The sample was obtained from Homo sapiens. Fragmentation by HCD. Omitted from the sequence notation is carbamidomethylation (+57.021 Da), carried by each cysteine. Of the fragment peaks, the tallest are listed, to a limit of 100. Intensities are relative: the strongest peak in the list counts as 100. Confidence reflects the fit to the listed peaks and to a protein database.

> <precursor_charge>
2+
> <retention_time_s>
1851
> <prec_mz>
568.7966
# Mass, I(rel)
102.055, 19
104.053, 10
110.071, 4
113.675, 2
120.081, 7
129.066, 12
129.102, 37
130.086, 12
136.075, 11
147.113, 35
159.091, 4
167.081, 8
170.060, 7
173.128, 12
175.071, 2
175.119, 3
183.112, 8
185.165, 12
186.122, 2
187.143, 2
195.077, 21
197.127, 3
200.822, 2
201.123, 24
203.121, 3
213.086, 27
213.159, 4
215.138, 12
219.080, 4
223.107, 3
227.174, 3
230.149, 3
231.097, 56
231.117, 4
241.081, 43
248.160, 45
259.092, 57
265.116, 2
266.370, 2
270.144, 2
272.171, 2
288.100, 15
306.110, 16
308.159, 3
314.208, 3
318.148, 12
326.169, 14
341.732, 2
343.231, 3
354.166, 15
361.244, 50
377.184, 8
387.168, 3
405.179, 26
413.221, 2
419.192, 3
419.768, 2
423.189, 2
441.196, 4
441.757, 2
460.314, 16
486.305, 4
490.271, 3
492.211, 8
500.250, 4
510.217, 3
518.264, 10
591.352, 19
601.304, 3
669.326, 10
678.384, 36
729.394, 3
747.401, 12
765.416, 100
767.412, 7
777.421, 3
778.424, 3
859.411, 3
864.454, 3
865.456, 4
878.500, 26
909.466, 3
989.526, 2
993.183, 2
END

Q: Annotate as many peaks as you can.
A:
- y7, 765.42
- b2, 259.09
- a2, 231.10
- y3, 361.24
- y2, 248.16
- b2-H2O, 241.08
- y1-H2O, 129.10
- y6, 678.38
- y1, 147.11
- y8, 878.50
- int SSMV, 405.18
- int IS, 201.12
- a1, 102.06
- y5, 591.35
- y4, 460.31
- int SSM, 306.11
- int SSM-H2O, 288.10
- b3-H2O, 354.17
- int VL-CO, 185.17
- int IS-CO, 173.13
- y1-NH3, 130.09
- int SMV, 318.15
- y7-H2O, 747.40
- int LT, 215.14
- imm(M), 104.05
- int IS-H2O, 183.11
- int SM, 219.08
- int MV, 231.12
- int VL, 213.16
- b4-H2O, 441.20
- int LT-H2O, 197.13
- y2-H2O, 230.15
- y3-H2O, 343.23
- int ISSM, 419.19
- int MV-CO, 203.12
- int VLT, 314.21
- y9-H2O, 989.53
- int LT-CO, 187.14
- int SS, 175.07

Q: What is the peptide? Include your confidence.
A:
* EEISSMVLTK - high, 99%

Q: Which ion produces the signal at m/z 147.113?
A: m/z 147.113 = y1; the last residue (K), charge 1+.

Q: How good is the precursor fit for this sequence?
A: The computed m/z is 568.7970; the error is therefore -0.7 ppm.